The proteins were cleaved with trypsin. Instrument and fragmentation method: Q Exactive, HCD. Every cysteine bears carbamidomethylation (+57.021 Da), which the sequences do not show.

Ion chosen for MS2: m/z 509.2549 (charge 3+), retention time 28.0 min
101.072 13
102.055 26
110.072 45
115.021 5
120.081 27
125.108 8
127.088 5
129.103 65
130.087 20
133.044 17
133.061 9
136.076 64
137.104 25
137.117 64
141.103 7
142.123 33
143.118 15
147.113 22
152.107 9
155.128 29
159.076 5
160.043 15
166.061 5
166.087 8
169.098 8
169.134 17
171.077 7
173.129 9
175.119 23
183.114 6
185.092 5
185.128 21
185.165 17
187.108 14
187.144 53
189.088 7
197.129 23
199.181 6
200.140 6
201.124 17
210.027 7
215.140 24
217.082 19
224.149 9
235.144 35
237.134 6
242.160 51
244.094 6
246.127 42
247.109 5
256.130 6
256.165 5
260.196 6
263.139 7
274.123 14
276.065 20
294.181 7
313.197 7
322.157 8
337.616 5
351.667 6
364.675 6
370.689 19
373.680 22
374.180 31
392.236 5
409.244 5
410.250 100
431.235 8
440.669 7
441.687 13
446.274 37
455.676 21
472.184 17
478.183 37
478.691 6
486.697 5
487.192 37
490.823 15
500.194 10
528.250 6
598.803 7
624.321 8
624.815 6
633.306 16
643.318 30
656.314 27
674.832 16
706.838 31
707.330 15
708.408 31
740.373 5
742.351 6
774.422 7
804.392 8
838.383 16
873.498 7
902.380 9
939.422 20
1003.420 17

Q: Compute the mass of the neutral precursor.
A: Evaluating 3 × (m/z − 1.00728) gives 1524.743 Da.

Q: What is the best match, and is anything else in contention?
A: LTDCVVM[Oxidation]R[Label:13C(6)15N(4)]DPASK[Label:13C(6)15N(2)] (prob. 99%)

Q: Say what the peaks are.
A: 133.04 [Imm-C(cam)] | 137.12 [y_1-H2O] | 155.13 [y_1] | 187.14 [a_2] | 197.13 [b_2-H2O] | 215.14 [b_2] | 224.15 [y_2-H2O] | 242.16 [y_2] | 256.13 [int(PAS)] | 263.14 [y_5++] | 313.20 [y_3] | 392.24 [y_4-H2O] | 410.25 [y_4] | 472.18 [b_4-H2O] | 528.25 [int(VM[Oxidation]R[Label:13C(6)15N(4)]D)] | 598.80 [y_10++] | 656.31 [y_11++] | 706.84 [y_12++] | 774.42 [y_7-CH4SO] | 873.50 [y_8-CH4SO]

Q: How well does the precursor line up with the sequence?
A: With a calculated m/z of 509.2538, the error comes to +2.2 ppm.

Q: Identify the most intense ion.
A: You are looking at y_4 at m/z 410.250, which corresponds to the last 4 residues (PASK), charge 1+.